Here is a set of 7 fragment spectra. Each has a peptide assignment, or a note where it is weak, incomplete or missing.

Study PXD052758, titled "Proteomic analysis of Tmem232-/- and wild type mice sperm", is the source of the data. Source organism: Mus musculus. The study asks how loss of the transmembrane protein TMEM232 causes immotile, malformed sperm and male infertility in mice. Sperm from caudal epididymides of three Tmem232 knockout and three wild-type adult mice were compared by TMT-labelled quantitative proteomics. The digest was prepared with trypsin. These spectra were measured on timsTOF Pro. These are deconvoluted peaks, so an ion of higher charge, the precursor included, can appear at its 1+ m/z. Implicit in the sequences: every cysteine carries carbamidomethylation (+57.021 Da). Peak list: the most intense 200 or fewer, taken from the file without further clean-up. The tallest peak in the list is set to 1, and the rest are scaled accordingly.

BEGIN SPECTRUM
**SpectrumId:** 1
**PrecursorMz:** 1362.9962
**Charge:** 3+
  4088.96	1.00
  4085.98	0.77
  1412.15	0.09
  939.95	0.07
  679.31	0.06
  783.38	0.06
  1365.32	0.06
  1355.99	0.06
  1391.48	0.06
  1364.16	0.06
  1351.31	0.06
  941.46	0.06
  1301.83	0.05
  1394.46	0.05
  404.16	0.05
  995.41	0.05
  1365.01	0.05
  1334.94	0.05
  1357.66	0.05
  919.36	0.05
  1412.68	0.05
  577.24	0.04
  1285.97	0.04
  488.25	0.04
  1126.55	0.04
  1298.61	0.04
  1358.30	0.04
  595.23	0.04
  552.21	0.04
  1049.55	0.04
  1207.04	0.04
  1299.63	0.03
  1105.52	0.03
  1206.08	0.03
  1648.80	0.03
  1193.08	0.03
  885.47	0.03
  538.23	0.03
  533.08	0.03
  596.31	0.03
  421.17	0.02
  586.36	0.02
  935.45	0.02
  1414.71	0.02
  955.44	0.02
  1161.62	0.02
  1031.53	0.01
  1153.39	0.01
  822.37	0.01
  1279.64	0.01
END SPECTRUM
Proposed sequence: AYSGSQIDILIDQGKDDEFLSN[+0.9840]GQLLPDNFIAACTEK
Probability: 0.50
Lower-ranked matches: AYSGSQIDILIDQ[+0.9840]GKDDEFLSNGQLLPDNFIAACTEK, 0.05
Assignments (best match): y6 679.31; b8 822.37; b9 935.45; y17^2 939.95; b10-NH3 1031.53; b11 1161.62; b22^2 1206.08; b24^2 1298.61

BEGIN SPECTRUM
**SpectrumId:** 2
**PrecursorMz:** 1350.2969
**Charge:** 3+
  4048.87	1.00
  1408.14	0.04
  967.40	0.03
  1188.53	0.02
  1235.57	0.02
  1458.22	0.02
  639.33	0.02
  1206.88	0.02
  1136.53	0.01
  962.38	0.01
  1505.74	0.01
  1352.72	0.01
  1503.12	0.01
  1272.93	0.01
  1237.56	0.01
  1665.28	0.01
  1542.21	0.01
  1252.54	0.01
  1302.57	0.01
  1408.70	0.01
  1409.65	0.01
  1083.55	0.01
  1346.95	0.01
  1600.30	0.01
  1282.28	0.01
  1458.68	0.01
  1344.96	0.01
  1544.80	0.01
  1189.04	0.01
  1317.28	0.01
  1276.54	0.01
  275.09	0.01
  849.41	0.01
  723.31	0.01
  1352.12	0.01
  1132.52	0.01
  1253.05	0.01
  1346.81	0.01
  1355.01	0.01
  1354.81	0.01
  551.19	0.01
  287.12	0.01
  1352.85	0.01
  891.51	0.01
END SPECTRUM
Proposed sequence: YASICQQN[+0.9840]GIVPIVEPEILPDGDHDLSCCQYVTEK
Probability: 0.50
Assignments: y5 639.33; b6 723.31; y16^2 962.38; b10 1136.53; y20^2 1188.53; b11 1235.57; y22^2 1302.57; y27^2 1542.21; b14 1544.80; precursor 4048.87

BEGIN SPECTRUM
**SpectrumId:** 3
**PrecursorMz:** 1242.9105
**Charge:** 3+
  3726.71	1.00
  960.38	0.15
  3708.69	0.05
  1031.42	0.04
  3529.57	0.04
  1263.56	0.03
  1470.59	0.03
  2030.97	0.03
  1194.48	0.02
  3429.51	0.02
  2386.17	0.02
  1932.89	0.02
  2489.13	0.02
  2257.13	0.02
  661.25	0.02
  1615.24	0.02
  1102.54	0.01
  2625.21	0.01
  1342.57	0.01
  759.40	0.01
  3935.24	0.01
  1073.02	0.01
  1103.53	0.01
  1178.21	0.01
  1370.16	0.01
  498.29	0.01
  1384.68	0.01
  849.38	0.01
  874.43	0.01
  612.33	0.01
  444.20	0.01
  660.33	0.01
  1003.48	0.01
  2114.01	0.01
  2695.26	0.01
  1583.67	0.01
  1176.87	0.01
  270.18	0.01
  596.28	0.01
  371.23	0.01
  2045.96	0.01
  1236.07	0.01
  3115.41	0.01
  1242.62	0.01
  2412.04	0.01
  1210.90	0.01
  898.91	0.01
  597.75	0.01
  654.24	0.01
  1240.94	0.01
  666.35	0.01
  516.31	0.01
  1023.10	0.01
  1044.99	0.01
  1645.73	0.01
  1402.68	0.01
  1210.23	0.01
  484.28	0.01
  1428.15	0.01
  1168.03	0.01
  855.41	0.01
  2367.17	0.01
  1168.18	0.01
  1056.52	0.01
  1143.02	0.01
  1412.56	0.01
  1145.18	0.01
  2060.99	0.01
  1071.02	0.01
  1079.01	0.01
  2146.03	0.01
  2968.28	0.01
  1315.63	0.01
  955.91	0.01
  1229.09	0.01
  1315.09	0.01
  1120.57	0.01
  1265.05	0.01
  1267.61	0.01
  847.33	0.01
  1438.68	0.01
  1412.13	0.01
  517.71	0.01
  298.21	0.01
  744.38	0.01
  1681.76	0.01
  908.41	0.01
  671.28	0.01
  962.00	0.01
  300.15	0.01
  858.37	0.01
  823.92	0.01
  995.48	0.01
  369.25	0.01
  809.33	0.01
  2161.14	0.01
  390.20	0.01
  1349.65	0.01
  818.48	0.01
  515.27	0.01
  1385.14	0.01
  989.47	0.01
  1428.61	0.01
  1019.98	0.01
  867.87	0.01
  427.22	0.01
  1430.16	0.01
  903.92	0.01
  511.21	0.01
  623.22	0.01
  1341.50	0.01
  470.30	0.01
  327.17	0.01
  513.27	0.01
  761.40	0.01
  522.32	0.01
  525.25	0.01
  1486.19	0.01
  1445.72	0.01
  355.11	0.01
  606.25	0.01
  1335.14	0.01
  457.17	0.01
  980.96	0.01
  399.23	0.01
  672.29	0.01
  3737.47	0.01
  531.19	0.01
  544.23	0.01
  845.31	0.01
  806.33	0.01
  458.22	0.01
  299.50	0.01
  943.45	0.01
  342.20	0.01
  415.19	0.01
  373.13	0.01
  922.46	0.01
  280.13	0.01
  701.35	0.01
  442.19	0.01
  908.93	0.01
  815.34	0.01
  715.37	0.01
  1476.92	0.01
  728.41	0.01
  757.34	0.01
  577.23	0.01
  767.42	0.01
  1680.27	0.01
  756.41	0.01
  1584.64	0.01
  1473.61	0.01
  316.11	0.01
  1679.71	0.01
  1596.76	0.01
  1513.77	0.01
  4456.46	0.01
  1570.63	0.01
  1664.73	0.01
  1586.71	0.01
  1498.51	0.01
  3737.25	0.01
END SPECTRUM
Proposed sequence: VVVAENFDDIVNEEDKDVLIEFYAP[+15.9949]WCGHCK
Probability: 0.30
Lower-ranked matches: VVVAENFDDIVNEEDKDVLIEFYAPW[+15.9949]CGHCK, 0.05
Assignments (best match): b3 298.21; internal VAE 300.15; b4 369.25; y3 444.20; internal DKDV 458.22; a5 470.30; b5 498.29; y9^2 597.75; b6 612.33; internal P[+15.9949]WCGH 654.24; y5 661.25; y10^2 671.28; b7 759.40; y6 847.33; b8 874.43; b16^2 908.93; y7 960.38; y16^2 1019.98; y8 1031.42; b10 1102.54; y9 1194.48; y20^2 1263.56; y11 1470.59; y12 1583.67; b18 2030.97; b20 2257.13; b21 2386.17; y19 2412.04; y21 2625.21; y24 2968.28; y25 3115.41; y28 3429.51; precursor 3726.71

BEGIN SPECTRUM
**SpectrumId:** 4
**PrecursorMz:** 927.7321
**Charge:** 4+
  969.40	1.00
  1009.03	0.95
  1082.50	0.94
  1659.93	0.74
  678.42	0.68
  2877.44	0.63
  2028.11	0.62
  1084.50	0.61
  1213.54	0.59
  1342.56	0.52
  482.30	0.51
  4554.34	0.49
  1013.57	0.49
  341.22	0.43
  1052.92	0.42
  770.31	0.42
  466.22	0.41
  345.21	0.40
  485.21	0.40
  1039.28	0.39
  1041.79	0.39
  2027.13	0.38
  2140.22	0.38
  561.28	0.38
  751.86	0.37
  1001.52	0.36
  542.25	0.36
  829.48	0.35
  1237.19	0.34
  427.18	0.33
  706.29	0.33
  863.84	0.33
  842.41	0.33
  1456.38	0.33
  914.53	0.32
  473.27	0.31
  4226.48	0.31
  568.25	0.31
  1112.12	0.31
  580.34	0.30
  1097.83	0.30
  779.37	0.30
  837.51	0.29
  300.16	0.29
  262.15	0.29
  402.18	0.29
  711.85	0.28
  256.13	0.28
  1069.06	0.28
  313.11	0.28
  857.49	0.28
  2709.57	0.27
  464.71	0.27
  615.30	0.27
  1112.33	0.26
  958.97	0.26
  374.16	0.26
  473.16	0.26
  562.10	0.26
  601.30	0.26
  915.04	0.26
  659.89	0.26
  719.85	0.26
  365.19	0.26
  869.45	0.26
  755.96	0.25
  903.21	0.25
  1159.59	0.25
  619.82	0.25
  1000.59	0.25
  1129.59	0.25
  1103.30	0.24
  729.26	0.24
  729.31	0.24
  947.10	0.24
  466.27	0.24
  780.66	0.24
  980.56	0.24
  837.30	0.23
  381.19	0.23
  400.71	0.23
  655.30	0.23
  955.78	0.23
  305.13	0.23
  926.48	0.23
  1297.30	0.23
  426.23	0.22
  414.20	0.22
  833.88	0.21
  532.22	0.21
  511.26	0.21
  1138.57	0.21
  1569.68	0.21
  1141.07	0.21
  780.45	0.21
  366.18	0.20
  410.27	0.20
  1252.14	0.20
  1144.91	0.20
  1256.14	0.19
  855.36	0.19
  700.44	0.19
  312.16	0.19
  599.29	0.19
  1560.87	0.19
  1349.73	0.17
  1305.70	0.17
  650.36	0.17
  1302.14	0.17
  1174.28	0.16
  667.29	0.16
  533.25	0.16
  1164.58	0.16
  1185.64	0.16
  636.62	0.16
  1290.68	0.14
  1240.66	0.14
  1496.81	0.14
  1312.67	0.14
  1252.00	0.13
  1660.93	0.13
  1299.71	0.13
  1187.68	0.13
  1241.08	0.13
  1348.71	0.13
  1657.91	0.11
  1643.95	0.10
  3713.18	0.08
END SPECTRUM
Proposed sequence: HLEGMSDQAIMELNLPTGIPIVYELDQNLKPTK
Probability: 0.90
Assignments: y3 345.21; b9^2 485.21; b5 568.25; b6 655.30; y6 700.44; b7 770.31; y14^2 829.48; y16^2 914.53; b9 969.40; y18^2 1013.57; b10 1082.50; y10 1185.64; b11 1213.54; b12 1342.56; y11 1348.71; y13 1560.87; b14 1569.68; y14 1657.91

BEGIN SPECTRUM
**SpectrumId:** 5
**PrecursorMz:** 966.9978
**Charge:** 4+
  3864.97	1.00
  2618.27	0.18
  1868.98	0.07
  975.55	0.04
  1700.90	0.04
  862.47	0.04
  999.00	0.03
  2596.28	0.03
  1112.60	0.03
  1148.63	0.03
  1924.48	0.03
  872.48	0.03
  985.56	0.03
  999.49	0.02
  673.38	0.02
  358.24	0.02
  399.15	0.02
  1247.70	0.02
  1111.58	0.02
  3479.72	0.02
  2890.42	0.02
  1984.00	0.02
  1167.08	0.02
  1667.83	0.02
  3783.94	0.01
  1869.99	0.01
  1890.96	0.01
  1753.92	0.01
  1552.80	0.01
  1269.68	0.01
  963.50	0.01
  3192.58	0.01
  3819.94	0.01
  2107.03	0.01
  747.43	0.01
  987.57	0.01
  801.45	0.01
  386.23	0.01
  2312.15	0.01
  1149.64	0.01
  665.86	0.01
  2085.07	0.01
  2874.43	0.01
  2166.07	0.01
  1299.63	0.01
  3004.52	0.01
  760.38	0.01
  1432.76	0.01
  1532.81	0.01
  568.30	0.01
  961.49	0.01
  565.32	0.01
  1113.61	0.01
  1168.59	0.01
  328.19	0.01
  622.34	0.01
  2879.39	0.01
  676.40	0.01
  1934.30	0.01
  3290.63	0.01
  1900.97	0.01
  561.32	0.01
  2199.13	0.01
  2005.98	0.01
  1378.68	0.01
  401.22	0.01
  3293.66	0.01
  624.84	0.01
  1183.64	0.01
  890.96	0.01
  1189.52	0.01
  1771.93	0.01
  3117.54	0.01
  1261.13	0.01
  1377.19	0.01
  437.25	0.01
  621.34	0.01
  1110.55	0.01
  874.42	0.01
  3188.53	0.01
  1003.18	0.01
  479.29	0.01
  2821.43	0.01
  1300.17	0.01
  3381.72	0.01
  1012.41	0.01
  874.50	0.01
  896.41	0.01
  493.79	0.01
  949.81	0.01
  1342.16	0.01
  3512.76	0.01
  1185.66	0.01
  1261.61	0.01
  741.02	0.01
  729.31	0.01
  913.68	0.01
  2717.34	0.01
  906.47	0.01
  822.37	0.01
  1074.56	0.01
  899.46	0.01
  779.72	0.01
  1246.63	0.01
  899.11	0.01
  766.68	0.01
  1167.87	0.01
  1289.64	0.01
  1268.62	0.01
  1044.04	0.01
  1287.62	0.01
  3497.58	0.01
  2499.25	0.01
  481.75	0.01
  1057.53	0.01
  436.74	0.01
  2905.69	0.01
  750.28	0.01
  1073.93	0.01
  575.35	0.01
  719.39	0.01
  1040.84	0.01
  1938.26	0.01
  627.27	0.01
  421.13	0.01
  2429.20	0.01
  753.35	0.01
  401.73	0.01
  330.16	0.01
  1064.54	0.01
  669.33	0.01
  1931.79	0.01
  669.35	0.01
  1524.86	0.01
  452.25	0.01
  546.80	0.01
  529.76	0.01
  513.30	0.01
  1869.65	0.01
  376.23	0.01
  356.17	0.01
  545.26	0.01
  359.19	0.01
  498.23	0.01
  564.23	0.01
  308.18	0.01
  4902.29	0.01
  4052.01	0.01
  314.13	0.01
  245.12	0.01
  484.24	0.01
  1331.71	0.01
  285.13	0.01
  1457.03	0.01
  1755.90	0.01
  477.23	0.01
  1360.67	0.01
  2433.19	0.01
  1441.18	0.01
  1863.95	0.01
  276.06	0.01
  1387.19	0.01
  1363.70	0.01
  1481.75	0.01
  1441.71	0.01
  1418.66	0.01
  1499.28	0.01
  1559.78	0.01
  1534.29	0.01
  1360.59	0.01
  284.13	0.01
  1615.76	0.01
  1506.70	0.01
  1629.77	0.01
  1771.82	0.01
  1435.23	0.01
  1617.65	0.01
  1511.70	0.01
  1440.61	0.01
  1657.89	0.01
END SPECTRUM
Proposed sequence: KGSITSVQAIYVPADDLTDPAPATTFAHLDATTVLSR plus a sodium ion in place of a proton (+21.982 Da), site not determined
Probability: 0.40
Assignments: y2-NH3 245.12; b7-H2O^2 328.19; internal DLT 330.16; internal FAH 356.17; a4 358.24; b4 386.23; b8^2 401.22; internal PAD[+21.9819]D 421.13; b9^2 436.74; y5 575.35; y12^2 665.86; b7 673.38; y6 676.40; y7 747.43; b8 801.45; y8 862.47; b9 872.48; b17^2 890.96; y9 975.55; b10 985.56; b19^2 999.00; b19^2 13C 999.49; y10 1112.60; y10 13C 1113.61; b11 1148.63; b23^2 1167.08; y11 1183.64; b12 1247.70; y24^2 1261.13; b27^2 1377.19; y14 1532.81; b15 1552.80; b30^2 1559.78; b16 1667.83; y16 1700.90; y17-H2O 1753.92; y17 1771.93; b18-H2O 1863.95; y18 1868.98; y18 13C 1869.99; y19 1984.00; y20 2085.07; y23-NH3 2433.19; y25 2618.27; y26 2717.34; b28 2890.42; y30 3192.58; b32 3290.63; y33 3479.72; precursor 3864.97

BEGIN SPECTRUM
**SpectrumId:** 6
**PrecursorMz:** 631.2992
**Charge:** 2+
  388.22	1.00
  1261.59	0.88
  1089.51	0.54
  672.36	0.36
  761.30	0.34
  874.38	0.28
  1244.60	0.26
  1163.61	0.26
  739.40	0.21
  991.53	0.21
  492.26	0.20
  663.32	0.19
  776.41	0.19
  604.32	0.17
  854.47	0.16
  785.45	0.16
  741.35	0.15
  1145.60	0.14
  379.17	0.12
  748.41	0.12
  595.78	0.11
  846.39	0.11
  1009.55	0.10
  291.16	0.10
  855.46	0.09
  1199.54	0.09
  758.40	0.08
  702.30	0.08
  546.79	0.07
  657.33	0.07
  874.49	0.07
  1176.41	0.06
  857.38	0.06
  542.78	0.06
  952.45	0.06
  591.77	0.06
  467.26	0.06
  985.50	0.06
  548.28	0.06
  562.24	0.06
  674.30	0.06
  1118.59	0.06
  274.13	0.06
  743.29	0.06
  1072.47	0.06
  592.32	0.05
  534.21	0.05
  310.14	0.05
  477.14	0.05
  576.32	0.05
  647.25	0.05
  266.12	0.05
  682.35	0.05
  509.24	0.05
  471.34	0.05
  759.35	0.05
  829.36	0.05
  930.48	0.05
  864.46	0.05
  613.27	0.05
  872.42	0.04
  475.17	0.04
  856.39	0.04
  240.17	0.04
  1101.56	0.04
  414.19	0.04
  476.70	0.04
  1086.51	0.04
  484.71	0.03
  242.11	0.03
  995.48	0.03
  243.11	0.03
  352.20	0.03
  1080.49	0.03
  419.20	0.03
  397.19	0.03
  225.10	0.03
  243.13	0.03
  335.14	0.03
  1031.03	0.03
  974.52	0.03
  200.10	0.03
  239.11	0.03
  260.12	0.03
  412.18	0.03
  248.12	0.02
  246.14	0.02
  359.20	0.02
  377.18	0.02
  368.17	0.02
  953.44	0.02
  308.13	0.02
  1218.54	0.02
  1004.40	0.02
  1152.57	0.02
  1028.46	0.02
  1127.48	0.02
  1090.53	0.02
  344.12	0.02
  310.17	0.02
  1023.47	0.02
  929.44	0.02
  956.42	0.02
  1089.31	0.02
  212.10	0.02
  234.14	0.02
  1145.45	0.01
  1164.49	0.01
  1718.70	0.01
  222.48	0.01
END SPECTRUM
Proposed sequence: ATHS[+79.9663]IGNIPGSK
Probability: 0.99
Assignments: y2 234.14; internal TH 239.11; internal PGS 242.11; y3 291.16; b3 310.14; b4-H3PO4 379.17; y4 388.22; internal HS[+79.9663]IG 475.17; b4 477.14; b5-H3PO4 492.26; y11-H3PO4^2 546.79; y11^2 595.78; b6 647.25; b7-H3PO4 663.32; y7 672.36; b7-H2O 743.29; b7 761.30; b8-H3PO4 776.41; y8 785.45; a8 846.39; y9-H3PO4 854.47; b8-H2O 856.39; b8 874.38; b10-H3PO4 930.48; y9 952.45; b9-H2O 953.44; y10-H3PO4 991.53; b10 1028.46; y10-NH3 1072.47; y10 1089.51; precursor 1261.59

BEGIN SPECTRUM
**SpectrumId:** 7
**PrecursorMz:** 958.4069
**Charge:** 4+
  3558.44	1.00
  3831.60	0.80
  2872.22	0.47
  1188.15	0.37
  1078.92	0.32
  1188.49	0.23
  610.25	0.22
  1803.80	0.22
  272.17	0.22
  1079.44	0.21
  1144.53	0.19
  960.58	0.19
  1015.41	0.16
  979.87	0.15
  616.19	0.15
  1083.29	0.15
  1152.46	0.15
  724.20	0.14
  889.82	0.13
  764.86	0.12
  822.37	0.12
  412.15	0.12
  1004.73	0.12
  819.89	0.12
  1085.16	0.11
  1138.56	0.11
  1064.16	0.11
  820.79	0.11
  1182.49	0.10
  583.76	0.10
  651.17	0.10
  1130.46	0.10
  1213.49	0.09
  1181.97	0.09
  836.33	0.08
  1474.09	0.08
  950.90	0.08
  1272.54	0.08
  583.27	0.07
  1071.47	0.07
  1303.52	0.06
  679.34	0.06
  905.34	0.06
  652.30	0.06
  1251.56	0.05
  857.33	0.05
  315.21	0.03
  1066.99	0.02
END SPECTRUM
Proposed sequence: HSSVQGREN[+0.9840]GEEEEEEEAEFGEEDLFHQQGDPR
Probability: 0.50
Lower-ranked matches: HSSVQ[+0.9840]GRENGEEEEEEEAEFGEEDLFHQQGDPR, 0.05
Assignments (best match): y2 272.17; b19^2 1078.92; b20^2 1152.46; b11 1182.49; y15 1803.80